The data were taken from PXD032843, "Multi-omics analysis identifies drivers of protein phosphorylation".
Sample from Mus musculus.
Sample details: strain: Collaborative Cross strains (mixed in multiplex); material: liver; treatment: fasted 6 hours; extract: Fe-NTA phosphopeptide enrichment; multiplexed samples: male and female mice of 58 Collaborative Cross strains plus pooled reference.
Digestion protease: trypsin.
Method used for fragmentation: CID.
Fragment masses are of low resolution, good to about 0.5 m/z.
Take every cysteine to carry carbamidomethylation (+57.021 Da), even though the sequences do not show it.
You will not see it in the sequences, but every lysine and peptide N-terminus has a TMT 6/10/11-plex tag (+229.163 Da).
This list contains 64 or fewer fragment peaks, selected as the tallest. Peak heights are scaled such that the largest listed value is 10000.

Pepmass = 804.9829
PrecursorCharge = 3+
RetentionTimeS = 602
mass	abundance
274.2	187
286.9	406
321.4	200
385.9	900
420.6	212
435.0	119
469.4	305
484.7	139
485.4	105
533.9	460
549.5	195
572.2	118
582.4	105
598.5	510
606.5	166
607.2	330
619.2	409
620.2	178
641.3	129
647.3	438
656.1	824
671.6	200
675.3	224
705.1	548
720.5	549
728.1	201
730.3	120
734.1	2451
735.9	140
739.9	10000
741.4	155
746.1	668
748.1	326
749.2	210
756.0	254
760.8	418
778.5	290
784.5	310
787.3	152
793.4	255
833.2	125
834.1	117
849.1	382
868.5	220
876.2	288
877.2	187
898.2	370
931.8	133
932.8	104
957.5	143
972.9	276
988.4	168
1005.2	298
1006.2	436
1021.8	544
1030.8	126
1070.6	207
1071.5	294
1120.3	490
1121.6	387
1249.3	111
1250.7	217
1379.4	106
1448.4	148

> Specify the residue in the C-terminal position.
R = arginine.

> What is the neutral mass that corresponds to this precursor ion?
Using (m/z − 1.00728) × 3, the mass is 2411.927 Da.

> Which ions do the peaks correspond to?
656.1 b9-H3PO4^2
720.5 b10-H3PO4^2
598.5 b8-H3PO4^2
1120.3 y9
647.3 b8^2
619.2 y5
849.1 b12-H3PO4^2
748.1 y6
784.5 b11-H3PO4^2
876.2 y7
877.2 y7 isotope
620.2 y5 isotope
1249.3 y10

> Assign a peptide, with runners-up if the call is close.
RADS[+79.9663]ES[+79.9663]EEDEQESEEVR 0.99

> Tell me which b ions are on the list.
b8.

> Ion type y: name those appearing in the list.
y5, y6, y7, y9 and y10.

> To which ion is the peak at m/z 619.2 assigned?
The ion at m/z 619.2 is y5, corresponding to the last 5 residues (SEEVR), charge 1+.